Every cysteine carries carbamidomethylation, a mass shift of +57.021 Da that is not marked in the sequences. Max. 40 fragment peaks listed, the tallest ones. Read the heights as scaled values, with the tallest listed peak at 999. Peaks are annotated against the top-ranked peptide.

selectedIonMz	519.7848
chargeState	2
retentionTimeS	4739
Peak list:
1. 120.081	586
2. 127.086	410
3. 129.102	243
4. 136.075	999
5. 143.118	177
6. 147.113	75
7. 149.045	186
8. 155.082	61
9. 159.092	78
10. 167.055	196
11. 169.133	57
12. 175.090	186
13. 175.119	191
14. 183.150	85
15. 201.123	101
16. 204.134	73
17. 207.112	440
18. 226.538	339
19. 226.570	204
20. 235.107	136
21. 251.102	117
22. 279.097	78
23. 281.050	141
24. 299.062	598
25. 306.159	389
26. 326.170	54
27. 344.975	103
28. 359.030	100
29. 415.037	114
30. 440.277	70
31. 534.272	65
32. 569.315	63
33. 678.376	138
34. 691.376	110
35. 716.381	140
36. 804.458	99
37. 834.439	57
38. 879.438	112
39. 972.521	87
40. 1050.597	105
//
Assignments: imm(F) at 120.08; y(1)-18 at 129.10; y(1) at 147.11; imm(W) at 159.09; y(2) at 204.13; a(2) at 207.11; b(2) at 235.11; y(6) at 691.38; y(7) at 804.46
Peptide: SFISTWIGK
Posterior probability: 65%
Not ruled out: none

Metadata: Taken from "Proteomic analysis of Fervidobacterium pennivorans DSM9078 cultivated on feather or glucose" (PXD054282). Taxonomy: Fervidobacterium pennivorans DSM 9078. Sample details: strain: DSM 9078; genome: CP003260. Proteolysis: trypsin. What were the spectra measured on? Orbitrap Exploris 480.